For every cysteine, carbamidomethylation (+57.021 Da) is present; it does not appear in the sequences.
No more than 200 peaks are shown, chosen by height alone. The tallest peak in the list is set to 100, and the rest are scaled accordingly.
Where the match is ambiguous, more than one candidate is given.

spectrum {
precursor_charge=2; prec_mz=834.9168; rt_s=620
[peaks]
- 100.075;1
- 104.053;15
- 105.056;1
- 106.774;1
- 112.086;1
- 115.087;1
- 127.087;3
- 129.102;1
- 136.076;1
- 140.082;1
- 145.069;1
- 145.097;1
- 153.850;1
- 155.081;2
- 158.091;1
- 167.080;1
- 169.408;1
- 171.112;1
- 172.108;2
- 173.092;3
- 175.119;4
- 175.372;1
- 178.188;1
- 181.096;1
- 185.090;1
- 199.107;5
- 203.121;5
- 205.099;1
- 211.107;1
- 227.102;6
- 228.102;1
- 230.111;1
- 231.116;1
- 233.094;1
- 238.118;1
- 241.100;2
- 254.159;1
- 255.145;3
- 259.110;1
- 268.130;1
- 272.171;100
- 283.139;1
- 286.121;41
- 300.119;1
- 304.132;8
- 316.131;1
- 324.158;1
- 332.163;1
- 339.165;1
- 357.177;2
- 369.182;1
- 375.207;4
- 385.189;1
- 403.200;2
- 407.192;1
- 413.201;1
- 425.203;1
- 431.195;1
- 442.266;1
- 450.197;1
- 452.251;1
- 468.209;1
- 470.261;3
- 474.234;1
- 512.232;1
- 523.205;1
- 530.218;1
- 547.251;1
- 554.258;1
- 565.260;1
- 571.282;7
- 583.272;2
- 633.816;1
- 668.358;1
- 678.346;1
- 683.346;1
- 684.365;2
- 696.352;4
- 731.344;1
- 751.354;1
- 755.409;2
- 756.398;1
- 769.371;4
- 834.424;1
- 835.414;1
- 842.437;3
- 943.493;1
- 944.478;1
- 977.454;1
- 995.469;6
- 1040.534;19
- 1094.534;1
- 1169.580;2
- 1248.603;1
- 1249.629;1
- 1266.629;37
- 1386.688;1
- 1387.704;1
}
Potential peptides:
1) ATMVPEPTSALPSDPR (prob. 0.99)
Monoisotopic mass: 1667.8189 Da
Mass error: +0.1 ppm
Intensity explained: 85%
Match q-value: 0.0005
Observed mass: 1667.819 Da
Assignments:
m/z 104.053: immonium M
m/z 105.056: immonium M iso1
m/z 112.086: immonium R-NH3
m/z 145.097: a(2)
m/z 155.081: b(2)-H2O
m/z 158.091: y(1)-NH3
m/z 167.080: internal PS-H2O
m/z 171.112: internal PT-CO
m/z 173.092: b(2)
m/z 175.119: y(1)
m/z 181.096: internal PT-H2O
m/z 185.090: internal PS
m/z 199.107: internal PT
m/z 203.121: internal MV-CO
m/z 205.099: internal TM-CO
m/z 227.102: internal PE
m/z 231.116: internal MV
m/z 233.094: internal TM
m/z 254.159: y(2)-H2O
m/z 255.145: y(2)-NH3
m/z 272.171: y(2)
m/z 286.121: b(3)-H2O
m/z 300.119: internal PSD
m/z 304.132: b(3)
m/z 324.158: internal PEP
m/z 332.163: internal TMV
m/z 357.177: internal PTSA
m/z 375.207: a(4)
m/z 385.189: b(4)-H2O
m/z 403.200: b(4)
m/z 413.201: internal LPSD
m/z 425.203: internal PEPT
m/z 470.261: internal PTSAL
m/z 474.234: y(4)
m/z 512.232: internal PEPTS
m/z 554.258: y(5)-NH3
m/z 571.282: y(5)
m/z 583.272: internal PEPTSA
m/z 633.816: y(12)++
m/z 683.346: y(13)++
m/z 684.365: y(6)
m/z 755.409: y(7)
m/z 842.437: y(8)
m/z 1040.534: y(10)
m/z 1169.580: y(11)
m/z 1266.629: y(12)

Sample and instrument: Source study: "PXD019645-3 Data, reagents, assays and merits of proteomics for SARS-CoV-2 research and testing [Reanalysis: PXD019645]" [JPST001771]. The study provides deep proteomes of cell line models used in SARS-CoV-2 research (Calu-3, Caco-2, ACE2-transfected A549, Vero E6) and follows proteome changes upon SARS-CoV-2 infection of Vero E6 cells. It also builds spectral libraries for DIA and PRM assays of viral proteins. Experimental condition: material: cells. Proteins were subjected to digestion with trypsin. What were the spectra measured on? Orbitrap Fusion Lumos.